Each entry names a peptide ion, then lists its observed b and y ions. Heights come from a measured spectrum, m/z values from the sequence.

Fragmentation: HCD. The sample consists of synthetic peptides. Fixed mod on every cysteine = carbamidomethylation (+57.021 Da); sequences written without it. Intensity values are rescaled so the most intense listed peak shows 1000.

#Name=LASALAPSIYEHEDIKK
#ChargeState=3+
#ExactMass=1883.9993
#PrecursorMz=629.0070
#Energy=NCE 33
|mass/charge|height|Annotation|
|:---|:---|:---|
|1429.732|114|y12|
|1358.695|704|y11|
|1261.642|179|y10|
|1174.610|68|y9|
|1061.526|330|y8|
|898.463|98|y7|
|850.946|145|y15 2+|
|771.912|156|y13 2+|
|769.420|165|y6|
|715.370|414|y12 2+|
|679.851|1000|y11 2+|
|632.361|38|y5|
|631.325|91|y10 2+|
|587.809|69|y9 2+|
|531.267|47|y8 2+|
|503.319|49|y4|
|388.292|106|y3|
|385.214|30|y6 2+|
|343.198|245|b4|
|275.208|104|y2|
|272.160|553|b3|
|185.128|573|b2|
|147.113|253|y1|
END

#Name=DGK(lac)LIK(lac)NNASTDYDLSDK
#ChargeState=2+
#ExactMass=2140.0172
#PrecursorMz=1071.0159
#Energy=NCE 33
|mass/charge|height|Annotation|
|:---|:---|:---|
|1542.692|299|y13|
|1342.576|323|y12|
|1228.533|179|y11|
|1114.490|244|y10|
|1043.453|285|y9|
|956.421|179|y8|
|799.456|127|b6|
|740.346|233|y6|
|599.340|107|b5|
|486.256|519|b4|
|462.256|159|y4|
|373.172|1000|b3|
|349.172|151|y3|
|147.113|182|y1|
END

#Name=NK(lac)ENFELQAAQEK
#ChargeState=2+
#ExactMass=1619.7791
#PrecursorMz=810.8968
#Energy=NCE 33
|mass/charge|height|Annotation|
|:---|:---|:---|
|1306.627|552|y11|
|1177.585|430|y10|
|1063.542|332|y9|
|916.473|383|y8|
|834.363|45|b6|
|787.431|414|y7|
|753.875|32|y12 2+|
|705.320|68|b5|
|674.347|286|y6|
|558.252|59|b4|
|546.288|585|y5|
|475.251|368|y4|
|444.209|389|b3|
|404.214|195|y3|
|315.166|1000|b2|
|276.155|136|y2|
|147.113|163|y1|
END

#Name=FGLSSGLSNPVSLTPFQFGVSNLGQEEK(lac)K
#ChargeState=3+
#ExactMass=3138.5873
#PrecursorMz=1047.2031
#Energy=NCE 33
|mass/charge|height|Annotation|
|:---|:---|:---|
|1779.891|142|y15|
|1604.832|167|b16|
|1407.711|301|y12|
|1324.682|343|y24 2+|
|1260.643|733|y11|
|1203.622|198|y10|
|1104.553|794|y9|
|1017.521|526|y8|
|903.478|287|y7|
|890.449|123|y15 2+|
|863.426|328|b9|
|790.394|1000|y6|
|605.314|189|y4|
|476.271|210|y3|
|347.229|442|y2|
|318.181|133|b3|
|205.097|96|b2|
|147.113|627|y1|
END

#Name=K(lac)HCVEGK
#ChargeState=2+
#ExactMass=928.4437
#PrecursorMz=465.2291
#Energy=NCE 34
|mass/charge|height|Annotation|
|:---|:---|:---|
|432.245|190|y4|
|338.182|119|b2|
|333.177|748|y3|
|204.134|1000|y2|
|147.113|761|y1|
END

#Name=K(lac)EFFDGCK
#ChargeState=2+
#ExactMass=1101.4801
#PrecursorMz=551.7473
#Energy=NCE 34
|mass/charge|height|Annotation|
|:---|:---|:---|
|477.234|80|b3|
|364.165|1000|y3|
|330.166|111|b2|
|147.113|462|y1|
END

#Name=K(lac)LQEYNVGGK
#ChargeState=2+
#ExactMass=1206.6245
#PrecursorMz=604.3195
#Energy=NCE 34
|mass/charge|height|Annotation|
|:---|:---|:---|
|1007.516|498|y9|
|894.432|1000|y8|
|766.373|564|y7|
|637.330|430|y6|
|571.309|59|b4|
|474.267|231|y5|
|442.266|243|b3|
|360.224|290|y4|
|314.207|836|b2|
|261.156|636|y3|
|204.134|212|y2|
|147.113|283|y1|
END

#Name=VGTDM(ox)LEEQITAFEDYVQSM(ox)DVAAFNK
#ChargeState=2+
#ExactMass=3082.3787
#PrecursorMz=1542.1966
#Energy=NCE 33
|mass/charge|height|Annotation|
|:---|:---|:---|
|1503.678|343|y13|
|1126.520|288|y10|
|1019.435|577|b9|
|998.461|478|y9|
|911.429|284|y8|
|649.367|438|y6|
|550.298|1000|y5|
|520.207|468|b5|
|479.261|555|y4|
|408.224|821|y3|
|261.156|512|y2|
|147.113|328|y1|
END